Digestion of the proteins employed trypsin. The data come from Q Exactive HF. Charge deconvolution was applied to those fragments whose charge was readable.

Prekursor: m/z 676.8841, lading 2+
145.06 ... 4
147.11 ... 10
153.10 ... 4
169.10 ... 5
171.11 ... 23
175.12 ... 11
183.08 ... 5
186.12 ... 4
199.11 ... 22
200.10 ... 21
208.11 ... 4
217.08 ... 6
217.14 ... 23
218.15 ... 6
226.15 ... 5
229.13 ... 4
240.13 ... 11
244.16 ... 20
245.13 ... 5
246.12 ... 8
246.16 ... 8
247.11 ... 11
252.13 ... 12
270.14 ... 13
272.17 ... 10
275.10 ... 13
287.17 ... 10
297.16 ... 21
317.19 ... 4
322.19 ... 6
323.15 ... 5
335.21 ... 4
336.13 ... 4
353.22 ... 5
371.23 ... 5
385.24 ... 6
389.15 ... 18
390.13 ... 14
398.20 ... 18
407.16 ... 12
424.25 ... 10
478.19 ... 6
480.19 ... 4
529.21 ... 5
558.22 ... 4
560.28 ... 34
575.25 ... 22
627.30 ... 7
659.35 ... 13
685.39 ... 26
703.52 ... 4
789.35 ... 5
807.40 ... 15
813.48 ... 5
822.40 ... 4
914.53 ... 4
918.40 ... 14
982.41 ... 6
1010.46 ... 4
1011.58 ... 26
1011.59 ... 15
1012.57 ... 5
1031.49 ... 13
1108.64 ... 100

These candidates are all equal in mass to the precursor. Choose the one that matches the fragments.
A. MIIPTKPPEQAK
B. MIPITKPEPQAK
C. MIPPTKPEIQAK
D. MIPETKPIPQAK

C

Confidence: near certain, 99%
Peaks accounted for:
- 147.11: y1
- 218.15: y2
- 685.39: y6
- 813.48: y7
- 914.53: y8
- 1011.58: y9
- 1108.64: y10
- 245.13: b2
- 217.14: a2
- 424.25: int(PPTK)